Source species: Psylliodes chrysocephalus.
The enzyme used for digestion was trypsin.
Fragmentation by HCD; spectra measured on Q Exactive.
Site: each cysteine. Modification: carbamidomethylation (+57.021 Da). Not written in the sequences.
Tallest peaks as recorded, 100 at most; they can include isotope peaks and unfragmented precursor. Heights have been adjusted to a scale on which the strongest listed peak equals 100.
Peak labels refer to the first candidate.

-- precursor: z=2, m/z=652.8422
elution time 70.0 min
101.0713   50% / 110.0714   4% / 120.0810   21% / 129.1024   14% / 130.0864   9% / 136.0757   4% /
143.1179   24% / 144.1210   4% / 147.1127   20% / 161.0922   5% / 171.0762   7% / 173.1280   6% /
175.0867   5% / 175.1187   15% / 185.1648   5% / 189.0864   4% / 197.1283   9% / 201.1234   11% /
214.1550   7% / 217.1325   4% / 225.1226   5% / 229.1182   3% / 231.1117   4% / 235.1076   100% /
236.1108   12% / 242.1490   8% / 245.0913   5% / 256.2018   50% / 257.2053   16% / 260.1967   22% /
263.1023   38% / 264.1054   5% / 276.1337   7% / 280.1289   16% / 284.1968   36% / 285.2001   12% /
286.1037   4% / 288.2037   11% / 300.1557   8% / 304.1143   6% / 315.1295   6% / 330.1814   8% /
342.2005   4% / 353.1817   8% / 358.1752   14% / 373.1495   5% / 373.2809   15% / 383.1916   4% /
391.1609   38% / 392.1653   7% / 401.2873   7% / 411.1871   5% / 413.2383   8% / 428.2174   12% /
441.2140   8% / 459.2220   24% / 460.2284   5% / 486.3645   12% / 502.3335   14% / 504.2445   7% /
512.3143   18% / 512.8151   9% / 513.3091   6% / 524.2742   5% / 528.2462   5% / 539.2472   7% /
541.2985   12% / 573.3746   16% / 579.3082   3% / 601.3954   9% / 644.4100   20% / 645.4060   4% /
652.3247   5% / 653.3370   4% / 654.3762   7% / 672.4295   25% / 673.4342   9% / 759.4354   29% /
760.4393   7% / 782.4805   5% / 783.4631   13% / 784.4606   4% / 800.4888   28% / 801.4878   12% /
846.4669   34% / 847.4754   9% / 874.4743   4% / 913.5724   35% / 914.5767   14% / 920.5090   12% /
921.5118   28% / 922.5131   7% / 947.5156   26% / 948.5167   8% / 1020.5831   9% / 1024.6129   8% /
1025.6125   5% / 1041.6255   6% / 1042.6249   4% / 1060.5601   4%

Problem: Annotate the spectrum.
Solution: y1 +R 175.12, y2 +I 288.20, y3 +I 401.29, y4 +T 502.33, y5 +A 573.37, y6 +A 644.41, y7 +D 759.44, y8 +S 846.47, y9 +T 947.52, b3 +[-17.0265]-QFV 358.18, b4 +T 459.22, b4-18 441.21, b5-18 528.25, a2 231.11, a3 330.18, int(TSD-18) 286.10, int(TSD) 304.11, imm(Q) 101.07, imm(F) 120.08, b4 13C 460.23, y7 13C 760.44, y8 13C 847.48, y9 13C 948.52

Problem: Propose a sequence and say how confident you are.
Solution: {"[-17.0265]-QFVTSDAATIIR": 0.90}
Probable second peptide in the scan: DFQLQADIILK (2+, m/z 652.37): y1 147.11, y2 260.20, b2 263.10, y3 373.28, b3 391.16, y4 486.36, b4 504.24, y5 601.40, y6 672.43, y7 800.49, y8 913.57, y9 1041.63